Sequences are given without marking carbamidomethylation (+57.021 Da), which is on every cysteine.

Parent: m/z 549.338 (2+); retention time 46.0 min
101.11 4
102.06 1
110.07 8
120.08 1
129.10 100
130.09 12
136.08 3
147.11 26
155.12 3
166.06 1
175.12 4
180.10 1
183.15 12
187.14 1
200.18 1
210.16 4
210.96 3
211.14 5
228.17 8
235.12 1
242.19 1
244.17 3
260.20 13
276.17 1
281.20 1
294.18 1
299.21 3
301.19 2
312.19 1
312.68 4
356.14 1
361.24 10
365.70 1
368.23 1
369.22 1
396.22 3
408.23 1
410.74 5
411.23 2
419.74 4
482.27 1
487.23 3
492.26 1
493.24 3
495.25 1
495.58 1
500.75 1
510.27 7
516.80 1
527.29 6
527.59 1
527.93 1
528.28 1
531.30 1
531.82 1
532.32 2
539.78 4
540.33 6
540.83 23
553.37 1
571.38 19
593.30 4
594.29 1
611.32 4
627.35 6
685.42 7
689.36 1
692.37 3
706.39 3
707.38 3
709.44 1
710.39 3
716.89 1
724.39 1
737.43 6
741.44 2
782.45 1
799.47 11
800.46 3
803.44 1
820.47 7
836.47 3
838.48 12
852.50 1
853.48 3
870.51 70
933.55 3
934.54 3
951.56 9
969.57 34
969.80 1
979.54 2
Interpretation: KVANNPLTIK - almost certain
Elemental formula: C49H88N14O14
Calculated monoisotopic mass: 1096.6604 Da
Matched intensity: 78%
Bonds covered: 9 of 9
Protein's organism: Homo sapiens
Peaks accounted for: 101.11 -> a(1); 129.10 -> y(1)-H2O; 130.09 -> y(1)-NH3; 147.11 -> y(1); 200.18 -> a(2); 210.16 -> b(2)-H2O; 211.14 -> b(2)-NH3; 228.17 -> b(2); 242.19 -> y(2)-H2O; 260.20 -> y(2); 281.20 -> b(3)-H2O; 294.18 -> internal-PLT-H2O; 299.21 -> b(3); 312.19 -> internal-PLT; 312.68 -> b(6) 2+; 361.24 -> y(3); 369.22 -> b(7) 2+; 396.22 -> b(4)-NH3; 410.74 -> b(8)-H2O 2+; 411.23 -> b(8)-NH3 2+; 419.74 -> b(8) 2+; 510.27 -> b(5)-NH3; 527.29 -> b(5); 540.33 -> precursor-H2O 2+; 540.83 -> precursor-NH3 2+; 553.37 -> y(5)-H2O; 571.38 -> y(5); 685.42 -> y(6); 709.44 -> a(7); 737.43 -> b(7); 799.47 -> y(7); 820.47 -> b(8)-H2O; 838.48 -> b(8); 852.50 -> y(8)-H2O; 853.48 -> y(8)-NH3; 870.51 -> y(8); 933.55 -> b(9)-H2O; 934.54 -> b(9)-NH3; 951.56 -> b(9); 969.57 -> y(9)

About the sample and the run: Source species: Homo sapiens. Sample details: material: cultured breast cancer cells. The protein sample was treated with trypsin for digestion. Frag. method: HCD.